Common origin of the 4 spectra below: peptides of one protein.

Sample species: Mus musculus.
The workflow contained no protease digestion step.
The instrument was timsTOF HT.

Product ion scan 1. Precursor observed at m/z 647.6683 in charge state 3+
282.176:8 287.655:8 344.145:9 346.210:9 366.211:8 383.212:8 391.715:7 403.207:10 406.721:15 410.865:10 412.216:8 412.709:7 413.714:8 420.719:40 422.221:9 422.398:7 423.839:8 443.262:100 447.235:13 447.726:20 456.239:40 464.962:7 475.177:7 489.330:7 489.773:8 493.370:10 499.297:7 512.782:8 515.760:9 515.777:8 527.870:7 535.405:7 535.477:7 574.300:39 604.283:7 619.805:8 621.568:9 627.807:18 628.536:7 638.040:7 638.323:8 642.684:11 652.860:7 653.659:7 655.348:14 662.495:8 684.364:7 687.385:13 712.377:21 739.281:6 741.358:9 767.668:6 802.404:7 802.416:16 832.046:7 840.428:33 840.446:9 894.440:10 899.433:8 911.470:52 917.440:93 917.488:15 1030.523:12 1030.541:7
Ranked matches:
1. QRLEQGQAIDDLMPAQK (almost certain)
Fragment ions:
- 287.66: y5^2
- 344.15: internal-IDD
- 346.21: y3
- 420.72: b7^2
- 443.26: y4
- 447.24: b8-18^2
- 447.73: b8-17^2
- 456.24: b8^2
- 512.78: b9^2
- 515.76: y9^2
- 574.30: y5
- 627.81: b11^2
- 638.32: b5-17
- 655.35: b5
- 687.39: y6
- 712.38: b6
- 741.36: b13-17^2
- 802.42: y7
- 840.43: b7
- 894.44: b8-17
- 899.43: y8-18
- 911.47: b8
- 917.44: y8
- 1030.52: y9

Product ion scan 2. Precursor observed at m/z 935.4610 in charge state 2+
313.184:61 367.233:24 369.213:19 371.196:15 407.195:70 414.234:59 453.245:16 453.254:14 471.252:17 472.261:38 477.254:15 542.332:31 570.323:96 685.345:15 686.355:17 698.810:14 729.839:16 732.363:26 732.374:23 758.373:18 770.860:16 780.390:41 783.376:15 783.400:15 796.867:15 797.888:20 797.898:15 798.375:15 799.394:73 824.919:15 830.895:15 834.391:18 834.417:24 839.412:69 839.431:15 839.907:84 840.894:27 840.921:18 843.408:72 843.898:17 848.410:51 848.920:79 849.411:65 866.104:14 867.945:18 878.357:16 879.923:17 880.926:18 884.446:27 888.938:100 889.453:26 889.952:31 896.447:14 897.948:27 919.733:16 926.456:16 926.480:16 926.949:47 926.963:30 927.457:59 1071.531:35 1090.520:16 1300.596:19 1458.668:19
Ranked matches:
1. AIQTGVDNPGHPYIMTVG (almost certain)
Fragment ions:
- 313.18: b3
- 407.20: y4
- 414.23: b4
- 453.25: b5-18
- 471.25: b5
- 542.33: a6
- 570.32: b6
- 685.35: b7
- 732.36: b14^2
- 770.86: y15-17^2
- 780.39: y7
- 797.89: b15^2
- 799.39: b8
- 834.39: y16-18^2
- 839.41: b16-18^2
- 839.91: b16-17^2
- 843.41: y16^2
- 848.41: b16^2
- 888.94: b17-18^2
- 896.45: b9
- 897.95: b17^2
- 926.46: precursor-18^2
- 926.95: precursor-17^2
- 926.96: precursor-18^2 M+1
- 927.46: precursor-18^2 M+2
- 1071.53: y10
- 1090.52: b11
- 1300.60: y12

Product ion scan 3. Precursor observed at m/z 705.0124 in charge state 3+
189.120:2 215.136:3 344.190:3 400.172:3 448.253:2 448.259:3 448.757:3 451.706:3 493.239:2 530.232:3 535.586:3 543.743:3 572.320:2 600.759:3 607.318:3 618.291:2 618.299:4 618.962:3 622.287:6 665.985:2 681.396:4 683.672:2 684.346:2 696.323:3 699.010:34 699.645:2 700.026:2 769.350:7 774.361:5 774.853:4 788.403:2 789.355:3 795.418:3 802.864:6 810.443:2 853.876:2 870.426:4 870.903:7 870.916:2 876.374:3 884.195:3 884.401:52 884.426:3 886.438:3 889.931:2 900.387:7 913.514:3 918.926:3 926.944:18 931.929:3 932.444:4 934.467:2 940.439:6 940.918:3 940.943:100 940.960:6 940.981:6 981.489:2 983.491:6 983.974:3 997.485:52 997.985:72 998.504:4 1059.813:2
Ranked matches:
1. SKNYEFMWNPHLGYILT (almost certain)
Fragment ions:
- 215.14: y2-18
- 448.25: y8-18^2
- 493.24: b4
- 543.74: b8^2
- 600.76: b9^2
- 607.32: y10^2
- 622.29: b5
- 699.01: precursor-18^3
- 769.35: b6
- 774.36: b12^2
- 802.86: b13^2
- 884.40: b14^2
- 900.39: b7
- 913.51: y8
- 931.93: b15-18^2
- 932.44: b15-17^2
- 940.44: y15-18^2
- 940.94: b15^2
- 997.49: b16^2
- 997.99: b16^2 M+1

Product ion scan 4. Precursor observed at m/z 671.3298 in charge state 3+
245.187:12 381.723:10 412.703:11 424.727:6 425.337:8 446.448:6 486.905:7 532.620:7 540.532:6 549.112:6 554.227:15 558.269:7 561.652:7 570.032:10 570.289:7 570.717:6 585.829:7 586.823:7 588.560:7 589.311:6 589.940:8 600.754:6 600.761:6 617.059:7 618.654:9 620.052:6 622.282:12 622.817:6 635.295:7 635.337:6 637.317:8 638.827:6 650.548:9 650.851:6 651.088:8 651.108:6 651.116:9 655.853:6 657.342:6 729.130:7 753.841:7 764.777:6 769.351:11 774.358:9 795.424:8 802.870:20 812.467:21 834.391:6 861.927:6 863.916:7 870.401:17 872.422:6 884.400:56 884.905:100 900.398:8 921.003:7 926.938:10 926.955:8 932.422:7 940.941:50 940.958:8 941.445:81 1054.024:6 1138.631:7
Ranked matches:
1. SKNYEFMWNPHLGYIL (almost certain)
Fragment ions:
- 245.19: y2
- 554.23: internal-NYEF
- 600.76: b9^2
- 622.28: b5
- 769.35: b6
- 774.36: b12^2
- 802.87: b13^2
- 812.47: y7
- 884.40: b14^2
- 884.91: b14^2 M+1
- 900.40: b7
- 932.42: b15-17^2
- 940.94: b15^2
- 941.45: b15^2 M+1

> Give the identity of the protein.
Creatine kinase B-type (Ckb, Q04447).

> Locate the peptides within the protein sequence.
AIQTGVDNPGHPYIMTVG (56-73), SKNYEFMWNPHLGYIL (266-281), SKNYEFMWNPHLGYILT (266-282), QRLEQGQAIDDLMPAQK (365-381).

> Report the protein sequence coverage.
Residues covered: 52; residues in the protein: 381; coverage: 14%.